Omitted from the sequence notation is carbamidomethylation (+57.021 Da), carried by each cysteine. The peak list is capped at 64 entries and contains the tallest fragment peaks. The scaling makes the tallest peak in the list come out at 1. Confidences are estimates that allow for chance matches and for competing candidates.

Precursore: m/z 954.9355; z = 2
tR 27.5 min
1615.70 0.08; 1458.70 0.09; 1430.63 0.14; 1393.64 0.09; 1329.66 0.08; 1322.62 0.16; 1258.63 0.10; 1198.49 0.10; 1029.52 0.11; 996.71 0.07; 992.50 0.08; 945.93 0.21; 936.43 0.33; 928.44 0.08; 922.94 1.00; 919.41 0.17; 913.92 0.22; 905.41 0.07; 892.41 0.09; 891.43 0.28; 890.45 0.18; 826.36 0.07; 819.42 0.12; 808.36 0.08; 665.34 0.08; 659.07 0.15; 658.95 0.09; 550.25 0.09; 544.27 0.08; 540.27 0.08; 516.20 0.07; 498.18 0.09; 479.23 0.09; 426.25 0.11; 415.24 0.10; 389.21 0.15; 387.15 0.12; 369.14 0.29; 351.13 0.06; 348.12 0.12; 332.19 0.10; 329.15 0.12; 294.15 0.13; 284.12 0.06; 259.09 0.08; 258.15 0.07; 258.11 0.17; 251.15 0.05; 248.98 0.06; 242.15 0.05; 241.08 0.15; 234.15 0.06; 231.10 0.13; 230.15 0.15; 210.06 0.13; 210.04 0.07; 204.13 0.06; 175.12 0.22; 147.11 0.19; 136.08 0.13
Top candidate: EEQEATQTDRIEGQM[+15.9949]K [firm]
Formula: C75H125N23O33S | Theoretical neutral mass: 1907.8531 Da | Mass error: +1.8 ppm | Intensity explained: 45% | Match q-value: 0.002
Explained peaks: 922.94 = p-CH4SO++ | 369.14 = b3-H2O | 945.93 = p-H2O++ | 147.11 = y1 | 1322.62 = y11 | 230.15 = y2-CH4SO | 241.08 = b2-H2O | 1430.63 = b12 | 294.15 = y2 | 231.10 = a2 | 329.15 = int(QEA) | 387.15 = b3 | 1258.63 = y11-CH4SO | 498.18 = b4-H2O | 479.23 = y4 | 1615.70 = b14 | 808.36 = b14++ | 992.50 = y8 | 544.27 = y5-CH4SO | 259.09 = b2 | 516.20 = b4

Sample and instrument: Species in the dataset: Caenorhabditis elegans and Homo sapiens. Digestion was done with trypsin. The instrument in this experiment was Q Exactive HF; ions were fragmented by HCD.